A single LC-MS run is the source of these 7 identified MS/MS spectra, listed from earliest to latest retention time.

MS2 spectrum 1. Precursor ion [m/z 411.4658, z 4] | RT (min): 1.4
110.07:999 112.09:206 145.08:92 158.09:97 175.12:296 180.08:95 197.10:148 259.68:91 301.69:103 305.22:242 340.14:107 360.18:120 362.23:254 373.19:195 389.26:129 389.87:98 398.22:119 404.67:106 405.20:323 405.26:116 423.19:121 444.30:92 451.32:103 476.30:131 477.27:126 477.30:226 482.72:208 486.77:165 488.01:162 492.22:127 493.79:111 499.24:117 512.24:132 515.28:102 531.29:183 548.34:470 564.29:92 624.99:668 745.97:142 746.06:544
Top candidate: (+304.21)-TAALHSESHTER [probable]
Mods: a TMTpro tag on the N-terminus
Share of listed intensity explained: 37%
Backbone bonds with an ion: 5 of 11
Protein: Liprin-beta-2 (PPFIBP2, Q8ND30)
Protein's organism: Homo sapiens
Fragment ions:
175.12: y1
405.20: y3
423.19: y7^2
477.30: b2
548.34: b3
158.09: y1-NH3
482.72: y8-H2O^2
110.07: Imm-H
112.09: Imm-R-NH3

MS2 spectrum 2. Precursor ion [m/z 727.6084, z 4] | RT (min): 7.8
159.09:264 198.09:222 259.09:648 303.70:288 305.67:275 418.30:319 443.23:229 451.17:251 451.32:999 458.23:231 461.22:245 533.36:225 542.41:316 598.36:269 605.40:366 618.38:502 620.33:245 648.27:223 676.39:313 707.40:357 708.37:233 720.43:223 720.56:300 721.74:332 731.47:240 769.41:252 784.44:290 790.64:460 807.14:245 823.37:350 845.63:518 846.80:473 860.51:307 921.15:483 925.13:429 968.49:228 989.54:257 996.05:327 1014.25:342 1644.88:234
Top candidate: (+304.21)-IAELEEEQSQGSTTNSDWM(+15.99)K(+304.21) [probable]
Mods: a TMTpro tag on the N-terminus, oxidation on M19 and a TMTpro tag on K20
Share of listed intensity explained: 29%
Backbone bonds with an ion: 8 of 19
Protein: Microtubule-associated protein 1B (MAP1B, P46821)
Protein's organism: Homo sapiens
Fragment ions:
451.32: y1
598.36: y2
784.44: y3
418.30: b1
618.38: b3
731.47: b4
860.51: b5
989.54: b6
720.43: y3-CH4SO
968.49: y5-H2O
159.09: Imm-W

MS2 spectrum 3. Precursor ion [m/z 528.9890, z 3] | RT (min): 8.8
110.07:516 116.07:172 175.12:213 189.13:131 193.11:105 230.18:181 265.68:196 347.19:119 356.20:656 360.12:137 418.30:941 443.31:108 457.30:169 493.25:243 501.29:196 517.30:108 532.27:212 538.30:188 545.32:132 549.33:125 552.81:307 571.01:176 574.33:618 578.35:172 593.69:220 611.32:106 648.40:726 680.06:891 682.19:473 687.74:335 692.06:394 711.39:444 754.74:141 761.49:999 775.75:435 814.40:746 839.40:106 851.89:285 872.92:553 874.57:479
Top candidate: (+304.21)-LMVLIHGSGVVR [confident]
Mods: a TMTpro tag on the N-terminus
Share of listed intensity explained: 45%
Backbone bonds with an ion: 9 of 11
Protein: Cotranscriptional regulator ARB2A (ARB2A, Q8WUF8)
Protein's organism: Homo sapiens
Fragment ions:
175.12: y1
517.30: y5
574.33: y6
711.39: y7
356.20: y7^2
418.30: b1
549.33: b2
648.40: b3
761.49: b4
874.57: b5
578.35: b8^2
347.19: y7-H2O^2
110.07: Imm-H

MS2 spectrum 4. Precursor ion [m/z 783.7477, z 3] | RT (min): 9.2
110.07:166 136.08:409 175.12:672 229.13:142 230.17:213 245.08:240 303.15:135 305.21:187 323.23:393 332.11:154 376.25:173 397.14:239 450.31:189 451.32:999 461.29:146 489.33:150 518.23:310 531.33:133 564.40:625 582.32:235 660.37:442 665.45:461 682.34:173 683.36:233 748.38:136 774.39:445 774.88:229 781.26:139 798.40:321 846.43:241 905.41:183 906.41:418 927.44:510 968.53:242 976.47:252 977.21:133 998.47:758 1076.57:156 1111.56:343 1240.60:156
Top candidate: (+304.21)-NYTDEAIETDDLTIK(+304.21) [confident]
Mods: a TMTpro tag on the N-terminus and a TMTpro tag on K15
Share of listed intensity explained: 47%
Backbone bonds with an ion: 10 of 14
Protein: Proteasome subunit alpha type-7 (PSMA7, O14818)
Protein's organism: Homo sapiens
Fragment ions:
451.32: y1
564.40: y2
665.45: y3
582.32: b2
683.36: b3
798.40: b4
927.44: b5
998.47: b6
1111.56: b7
1240.60: b8
245.08: internal-DE
332.11: internal-TDD
136.08: Imm-Y
305.21: intact tag

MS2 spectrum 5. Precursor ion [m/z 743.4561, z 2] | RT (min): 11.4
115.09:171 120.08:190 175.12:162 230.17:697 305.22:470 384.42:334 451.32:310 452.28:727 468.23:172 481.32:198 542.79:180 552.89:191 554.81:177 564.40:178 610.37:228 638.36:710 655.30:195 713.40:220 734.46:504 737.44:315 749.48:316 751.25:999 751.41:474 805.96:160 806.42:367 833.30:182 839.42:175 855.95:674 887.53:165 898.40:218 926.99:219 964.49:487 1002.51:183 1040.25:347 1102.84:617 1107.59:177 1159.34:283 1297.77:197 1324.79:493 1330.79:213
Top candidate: (+304.21)-FWVNALK(+304.21) [probable]
Mods: a TMTpro tag on the N-terminus and a TMTpro tag on K7
Share of listed intensity explained: 30%
Backbone bonds with an ion: 5 of 6
Protein: Plexin-B3 (PLXNB3, Q9ULL4)
Protein's organism: Homo sapiens
Fragment ions:
451.32: y1
564.40: y2
749.48: y4
452.28: b1
638.36: b2
737.44: b3
610.37: a2
734.46: p-H2O^2
120.08: Imm-F
305.22: intact tag

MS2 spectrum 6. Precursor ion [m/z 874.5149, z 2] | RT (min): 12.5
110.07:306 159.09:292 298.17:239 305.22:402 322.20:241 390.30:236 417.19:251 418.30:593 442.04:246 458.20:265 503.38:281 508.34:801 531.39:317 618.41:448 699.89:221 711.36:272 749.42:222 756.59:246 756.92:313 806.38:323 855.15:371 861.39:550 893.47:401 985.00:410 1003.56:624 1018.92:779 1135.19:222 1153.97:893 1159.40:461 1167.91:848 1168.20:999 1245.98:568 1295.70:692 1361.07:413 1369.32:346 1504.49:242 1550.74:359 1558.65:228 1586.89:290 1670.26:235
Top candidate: (+304.21)-LLSMAYSAVGK(+304.21) [probable]
Mods: a TMTpro tag on the N-terminus and a TMTpro tag on K11
Share of listed intensity explained: 19%
Backbone bonds with an ion: 4 of 10
Protein: Proteasome adapter and scaffold protein ECM29 (ECPAS, Q5VYK3)
Protein's organism: Homo sapiens
Fragment ions:
508.34: y2
418.30: b1
531.39: b2
618.41: b3
390.30: a1
503.38: a2
305.22: intact tag

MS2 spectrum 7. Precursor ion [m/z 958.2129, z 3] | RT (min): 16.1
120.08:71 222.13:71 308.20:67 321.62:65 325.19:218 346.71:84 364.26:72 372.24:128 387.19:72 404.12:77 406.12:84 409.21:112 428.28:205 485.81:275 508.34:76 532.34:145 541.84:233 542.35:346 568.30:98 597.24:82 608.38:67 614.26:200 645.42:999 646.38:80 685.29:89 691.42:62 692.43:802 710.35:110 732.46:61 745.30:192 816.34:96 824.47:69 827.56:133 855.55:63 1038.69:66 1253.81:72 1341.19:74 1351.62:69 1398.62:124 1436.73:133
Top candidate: (+304.21)-LNLPINIIGLAPLC(+57.02)ENMPSGK(+304.21) [probable]
Mods: a TMTpro tag on the N-terminus, carbamidomethylation on C14 and a TMTpro tag on K21
Share of listed intensity explained: 53%
Backbone bonds with an ion: 6 of 20
Protein: Cytosol aminopeptidase (LAP3, P28838)
Protein's organism: Homo sapiens
Fragment ions:
508.34: y2
692.43: y4
346.71: y4^2
1436.73: y10
532.34: b2
645.42: b3
855.55: b5
710.35: y10-NH3^2
827.56: a5
325.19: internal-NLP
404.12: internal-C(+57.02)EN
614.26: internal-PLC(+57.02)EN
745.30: internal-PLC(+57.02)ENM

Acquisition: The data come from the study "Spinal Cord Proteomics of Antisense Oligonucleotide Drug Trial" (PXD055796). The biological material was derived from Homo sapiens. The sample: run type: fraction series; material: spinal cord tissue; extract: high-pH reversed-phase peptide fraction; fraction: 49. Protease: trypsin. Tandem mass spectra were obtained on Orbitrap Astral by means of HCD fragmentation.